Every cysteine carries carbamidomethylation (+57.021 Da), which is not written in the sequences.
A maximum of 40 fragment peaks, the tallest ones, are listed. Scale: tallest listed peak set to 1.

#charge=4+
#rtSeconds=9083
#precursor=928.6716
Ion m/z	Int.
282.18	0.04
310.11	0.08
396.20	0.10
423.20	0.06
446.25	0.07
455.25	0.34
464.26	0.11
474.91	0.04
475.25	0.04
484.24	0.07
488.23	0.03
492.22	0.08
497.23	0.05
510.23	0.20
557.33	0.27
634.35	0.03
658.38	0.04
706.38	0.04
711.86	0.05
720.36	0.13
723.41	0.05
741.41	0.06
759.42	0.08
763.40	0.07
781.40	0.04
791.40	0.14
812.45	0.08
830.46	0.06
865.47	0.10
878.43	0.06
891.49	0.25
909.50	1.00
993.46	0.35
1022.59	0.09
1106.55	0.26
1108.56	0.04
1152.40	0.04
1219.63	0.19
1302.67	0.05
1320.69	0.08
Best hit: GHDLSPLASDILTNTSGSMDEGDDYLPAT(+79.97)TPALEK
P(correct): 55%
Runners-up: GHDLSPLASDILTNTS(+79.97)GSMDEGDDYLPATTPALEK (10%); GHDLSPLASDILTNTSGS(+79.97)MDEGDDYLPATTPALEK (10%); GHDLSPLASDILTNTSGSMDEGDDYLPATT(+79.97)PALEK (5%); other (20%)
Localization is not certain.
Measured neutral mass: 3710.657 Da
Matched peaks (best match): 909.50 -> y9-98, 993.46 -> b10, 455.25 -> y9-98^2, 557.33 -> y5, 1106.55 -> b11, 510.23 -> b5, 1219.63 -> b12, 791.40 -> b8, 720.36 -> b7, 396.20 -> b8^2, 1022.59 -> y10-98, 492.22 -> b5-18, 812.45 -> y8-98, 310.11 -> b3, 484.24 -> int. PLASD, 741.41 -> y7-98, 423.20 -> b4, 878.43 -> b9, 497.23 -> b10^2, 1302.67 -> b13-18, 658.38 -> y6, 282.18 -> int. PLA, 488.23 -> b10-18^2

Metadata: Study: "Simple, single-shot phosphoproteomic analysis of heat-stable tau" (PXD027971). The study's record names Macaca mulatta and Rattus norvegicus. Experimental condition: material: dorsolateral prefrontal cortex; time: 25.3 years of age; age group: aged; extract: heat-stable fraction, TiO2 phosphopeptide enrichment. The proteins had been digested by trypsin. Acquisition instrument: Q Exactive.